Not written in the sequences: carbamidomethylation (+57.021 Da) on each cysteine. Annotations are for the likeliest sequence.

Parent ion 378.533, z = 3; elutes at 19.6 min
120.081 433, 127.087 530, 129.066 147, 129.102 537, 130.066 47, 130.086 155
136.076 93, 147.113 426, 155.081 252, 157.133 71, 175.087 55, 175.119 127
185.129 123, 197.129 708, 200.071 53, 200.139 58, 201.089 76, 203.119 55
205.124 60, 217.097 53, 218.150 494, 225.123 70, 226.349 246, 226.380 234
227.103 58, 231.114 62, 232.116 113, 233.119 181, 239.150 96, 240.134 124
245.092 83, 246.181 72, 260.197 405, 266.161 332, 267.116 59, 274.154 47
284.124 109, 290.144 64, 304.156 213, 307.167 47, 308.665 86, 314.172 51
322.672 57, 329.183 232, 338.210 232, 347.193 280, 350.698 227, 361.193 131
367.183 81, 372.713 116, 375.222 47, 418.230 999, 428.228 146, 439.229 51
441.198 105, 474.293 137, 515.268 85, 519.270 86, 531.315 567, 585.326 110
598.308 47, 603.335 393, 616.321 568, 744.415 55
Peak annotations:
mz,ion
175.119,y1 +R
361.193,y2 +W
519.270,y4 +GT
616.321,y5 +P
308.665,y5 2+
744.415,y6 +K
372.713,y6 2+
428.228,y7-NH3 2+
245.092,b2-NH3
598.308,b5-NH3
120.081,Imm-F
Putative peptide: NFQKPGTWR
Confidence in the match: 0.99
Mods: none
Monoisotopic mass: 1132.5778 Da
Intensity explained: 16%
Cleavages seen: 5 of 8
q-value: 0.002
Species: Homo sapiens
Precursor neutral mass: 1132.577 Da
Residues the ladder does not order: N1-Q3, G6-T7

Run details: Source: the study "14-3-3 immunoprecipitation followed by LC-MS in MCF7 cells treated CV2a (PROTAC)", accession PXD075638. Sample from Homo sapiens. Sample conditions: strain: MCF7; material: cells; extract: pan-14-3-3 immunoprecipitation. The protease here was trypsin. Instrument and fragmentation method: Orbitrap Exploris 480, HCD.